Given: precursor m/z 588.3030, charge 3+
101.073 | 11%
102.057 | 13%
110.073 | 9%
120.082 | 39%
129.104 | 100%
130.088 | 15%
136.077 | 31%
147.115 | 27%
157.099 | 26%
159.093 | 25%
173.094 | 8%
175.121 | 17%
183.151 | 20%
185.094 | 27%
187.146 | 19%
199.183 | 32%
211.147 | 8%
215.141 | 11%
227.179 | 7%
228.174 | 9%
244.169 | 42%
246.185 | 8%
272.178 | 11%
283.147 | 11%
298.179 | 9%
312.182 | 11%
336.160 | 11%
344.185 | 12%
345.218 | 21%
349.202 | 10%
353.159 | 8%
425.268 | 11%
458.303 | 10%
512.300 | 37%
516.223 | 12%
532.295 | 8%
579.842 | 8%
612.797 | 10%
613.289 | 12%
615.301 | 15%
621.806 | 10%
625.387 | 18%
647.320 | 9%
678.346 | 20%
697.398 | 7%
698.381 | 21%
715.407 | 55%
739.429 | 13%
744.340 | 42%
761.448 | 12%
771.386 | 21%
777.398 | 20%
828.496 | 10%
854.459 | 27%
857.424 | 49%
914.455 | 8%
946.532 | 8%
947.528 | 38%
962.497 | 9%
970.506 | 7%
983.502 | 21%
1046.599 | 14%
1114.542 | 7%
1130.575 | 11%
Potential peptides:
1) SPITAYFEN[Deamidated]NLSLHR, probability 0.95
Calculated monoisotopic mass: 1761.8686 Da
Mass error: +10.5 ppm
Matched intensity: 28%
Cleavages seen: 12 of 14
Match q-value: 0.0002
Protein match: Ribosome biogenesis GTPase YqeH (yqeH, A0AB35FXV2)
Location: 292-306
Order taken from the database: S1-P2, T4-A5
Explained peaks:
y1: 175.121
y2: 312.182
y3: 425.268
y4: 512.300
y5: 625.387
y6: 739.429
y7: 854.459
y8: 983.502
y9: 1130.575
y10^2+: 647.320
b2: 185.094
b3: 298.179
a2: 157.099
internal TAY: 336.160
immonium E: 102.057
immonium H: 110.073
immonium F: 120.082
immonium Y: 136.077

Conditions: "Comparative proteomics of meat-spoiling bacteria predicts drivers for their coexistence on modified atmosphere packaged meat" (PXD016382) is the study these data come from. Recorded for this sample: material: bacterial cells; medium: meat simulation medium; time: exponential growth phase. The proteins had been digested by trypsin. Spectra from Q Exactive HF-X, fragmentation method HCD.